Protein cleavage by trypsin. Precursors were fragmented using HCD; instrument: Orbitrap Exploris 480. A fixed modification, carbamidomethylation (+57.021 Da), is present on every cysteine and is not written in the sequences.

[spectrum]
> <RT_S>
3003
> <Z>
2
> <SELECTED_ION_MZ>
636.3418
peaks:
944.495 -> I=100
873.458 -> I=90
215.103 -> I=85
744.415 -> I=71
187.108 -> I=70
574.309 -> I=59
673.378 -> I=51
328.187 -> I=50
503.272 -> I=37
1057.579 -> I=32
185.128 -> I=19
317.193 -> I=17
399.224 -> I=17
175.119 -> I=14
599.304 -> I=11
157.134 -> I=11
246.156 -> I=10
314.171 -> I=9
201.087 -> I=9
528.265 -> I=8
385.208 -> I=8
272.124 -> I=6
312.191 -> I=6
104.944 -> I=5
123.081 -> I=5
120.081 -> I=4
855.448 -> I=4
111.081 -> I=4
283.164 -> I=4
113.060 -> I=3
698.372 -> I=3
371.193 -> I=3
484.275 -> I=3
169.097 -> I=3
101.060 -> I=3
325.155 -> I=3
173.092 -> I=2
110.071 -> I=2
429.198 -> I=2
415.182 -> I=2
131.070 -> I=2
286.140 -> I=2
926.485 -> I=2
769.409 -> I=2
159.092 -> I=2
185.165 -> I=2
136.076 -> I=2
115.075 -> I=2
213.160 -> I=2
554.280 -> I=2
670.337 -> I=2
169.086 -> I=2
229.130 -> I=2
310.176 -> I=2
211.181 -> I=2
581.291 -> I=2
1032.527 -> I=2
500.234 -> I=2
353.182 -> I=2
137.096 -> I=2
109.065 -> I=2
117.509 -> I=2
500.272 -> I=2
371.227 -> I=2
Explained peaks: 157.134 (int(LA-CO)) | 159.092 (imm. W) | 173.092 (int(AE-CO)) | 175.119 (y1+) | 185.128 (int(LA)) | 185.165 (int(VL-CO)) | 187.108 (a2+) | 201.087 (int(AE)) | 213.160 (int(VL)) | 215.103 (b2+) | 229.130 (y2-NH3+) | 246.156 (y2+) | 272.124 (int(AEA)) | 310.176 (b3-H2O+) | 314.171 (int(LAE)) | 317.193 (y3+) | 328.187 (b3+) | 371.193 (int(AEAV)) | 371.227 (a4+) | 385.208 (int(LAEA)) | 399.224 (b4+) | 500.272 (a5+) | 503.272 (y4+) | 528.265 (b5+) | 574.309 (y5+) | 581.291 (b6-H2O+) | 599.304 (b6+) | 673.378 (y6+) | 698.372 (b7+) | 744.415 (y7+) | 769.409 (b8+) | 855.448 (y8-H2O+) | 873.458 (y8+) | 926.485 (y9-H2O+) | 944.495 (y9+) | 1057.579 (y10+)
Proposed sequence: DVLAEAVAWAAR
Posterior probability: 0.99
Modified residues: none; Molecular formula: C57H90N16O17; Precursor error: +1.6 ppm; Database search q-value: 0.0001; Neutral mass: 1270.669 Da